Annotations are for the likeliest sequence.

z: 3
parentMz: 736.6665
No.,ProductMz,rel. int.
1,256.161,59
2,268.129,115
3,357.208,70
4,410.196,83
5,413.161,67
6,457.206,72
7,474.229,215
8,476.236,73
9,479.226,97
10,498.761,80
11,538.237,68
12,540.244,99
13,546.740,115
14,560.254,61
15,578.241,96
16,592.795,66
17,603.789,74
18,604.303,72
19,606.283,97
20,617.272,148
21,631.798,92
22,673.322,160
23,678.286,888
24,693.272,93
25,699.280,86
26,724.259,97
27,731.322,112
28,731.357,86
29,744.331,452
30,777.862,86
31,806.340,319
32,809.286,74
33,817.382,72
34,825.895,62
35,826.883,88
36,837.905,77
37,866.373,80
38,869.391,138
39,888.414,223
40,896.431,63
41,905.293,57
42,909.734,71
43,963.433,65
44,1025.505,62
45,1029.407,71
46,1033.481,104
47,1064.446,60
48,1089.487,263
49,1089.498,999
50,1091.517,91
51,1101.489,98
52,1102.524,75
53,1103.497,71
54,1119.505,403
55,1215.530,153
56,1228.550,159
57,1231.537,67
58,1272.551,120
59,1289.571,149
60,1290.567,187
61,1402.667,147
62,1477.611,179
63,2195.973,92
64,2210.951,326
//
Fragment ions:
268.129 GPP(ox) internal
457.206 y4-17
474.229 y4
617.272 y12^2
678.286 y6
806.340 y7
817.382 b10
888.414 b11
963.433 y20^2
1089.498 y10
1101.489 b14-18
1119.505 b14
1215.530 y12-18
1289.571 b16
1290.567 b16 M+1
1402.667 b17
Possible peptides:
* GPAGPP(ox)GPP(ox)GASGSP(ox)GLQGM(ox)P(ox)GER | unlikely
* GPAGPPGP(ox)P(ox)GASGSP(ox)GLQGM(ox)P(ox)GER | unlikely
Measured neutral mass: 2206.978 Da

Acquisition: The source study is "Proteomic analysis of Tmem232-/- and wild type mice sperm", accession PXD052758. Organism: Mus musculus. The protease here was trypsin. What were the spectra measured on? timsTOF Pro. Multiply charged fragments may be listed at their singly charged m/z, since the data were charge-deconvoluted.